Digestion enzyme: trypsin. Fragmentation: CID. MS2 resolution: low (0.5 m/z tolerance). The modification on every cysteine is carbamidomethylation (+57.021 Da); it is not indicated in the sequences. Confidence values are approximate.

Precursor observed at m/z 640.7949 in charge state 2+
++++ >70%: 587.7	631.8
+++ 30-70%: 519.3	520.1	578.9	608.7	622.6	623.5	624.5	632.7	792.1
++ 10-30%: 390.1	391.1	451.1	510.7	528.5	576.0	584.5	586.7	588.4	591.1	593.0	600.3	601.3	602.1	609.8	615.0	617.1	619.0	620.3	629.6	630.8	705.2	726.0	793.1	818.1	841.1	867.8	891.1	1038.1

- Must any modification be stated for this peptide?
  Yes, modified as follows: oxidation on M3.

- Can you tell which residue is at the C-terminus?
  Arginine, symbol R.

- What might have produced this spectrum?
  1. IEM(ox)VSNAESER	secure

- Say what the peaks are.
  520.1: y4
591.1: y5
705.2: y6
792.1: y7
891.1: y8
1038.1: y9
390.1: b3
576.0: b5
631.8: prec-H2O²⁺
793.1: y7 iso1

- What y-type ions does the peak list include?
  y4, y5, y6, y7, y8 and y9.

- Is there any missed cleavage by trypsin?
  The peptide contains none.